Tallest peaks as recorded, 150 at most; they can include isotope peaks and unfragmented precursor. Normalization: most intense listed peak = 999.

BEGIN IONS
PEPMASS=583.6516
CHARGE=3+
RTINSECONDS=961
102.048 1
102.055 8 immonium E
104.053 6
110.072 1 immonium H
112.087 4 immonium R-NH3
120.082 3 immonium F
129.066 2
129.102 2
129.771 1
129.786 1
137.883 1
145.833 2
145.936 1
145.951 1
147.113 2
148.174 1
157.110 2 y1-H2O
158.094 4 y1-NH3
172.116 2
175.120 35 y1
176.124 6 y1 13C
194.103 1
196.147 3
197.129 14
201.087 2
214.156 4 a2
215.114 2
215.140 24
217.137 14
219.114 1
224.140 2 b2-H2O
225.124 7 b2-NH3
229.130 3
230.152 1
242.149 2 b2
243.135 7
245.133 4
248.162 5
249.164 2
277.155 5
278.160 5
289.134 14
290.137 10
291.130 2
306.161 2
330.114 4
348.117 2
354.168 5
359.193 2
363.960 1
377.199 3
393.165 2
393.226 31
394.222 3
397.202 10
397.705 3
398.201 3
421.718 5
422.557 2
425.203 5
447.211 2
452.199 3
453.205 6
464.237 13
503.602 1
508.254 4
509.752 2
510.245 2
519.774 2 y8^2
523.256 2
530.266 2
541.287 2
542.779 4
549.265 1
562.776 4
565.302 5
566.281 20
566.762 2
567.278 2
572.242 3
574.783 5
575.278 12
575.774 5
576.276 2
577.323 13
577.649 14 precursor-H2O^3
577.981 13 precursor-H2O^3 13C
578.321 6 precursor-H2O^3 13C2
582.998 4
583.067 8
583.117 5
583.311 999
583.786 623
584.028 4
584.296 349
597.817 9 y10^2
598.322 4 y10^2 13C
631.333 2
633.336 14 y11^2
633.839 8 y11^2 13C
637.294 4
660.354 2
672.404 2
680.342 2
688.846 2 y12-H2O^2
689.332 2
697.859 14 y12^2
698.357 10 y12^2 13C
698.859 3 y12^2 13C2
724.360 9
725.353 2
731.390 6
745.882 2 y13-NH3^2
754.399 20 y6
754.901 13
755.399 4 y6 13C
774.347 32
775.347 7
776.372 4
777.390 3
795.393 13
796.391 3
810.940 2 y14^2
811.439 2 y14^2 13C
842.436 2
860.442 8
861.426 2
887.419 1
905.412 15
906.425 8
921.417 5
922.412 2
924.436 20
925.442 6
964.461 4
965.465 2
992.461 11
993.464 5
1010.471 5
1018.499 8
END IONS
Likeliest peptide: QLLEAGVHFGHQTRR, probability 0.99
Theoretical neutral mass: 1747.9230 Da | Bond coverage: 8 of 14 | Order not shown by the fragments: G6-V7, H8-F9, G10-R14

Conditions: This sample is of Desulfofundulus sp. TPOSR origin. Conditions of this sample: strain: TPOSR (DSM 110707); genome: GCF_011393055.1; material: cells; treatment: lactate (20 mM) as electron donor; time: mid-exponential phase. The digest was prepared with trypsin. Instrument used: Orbitrap Exploris 480. Fragmentation used: HCD.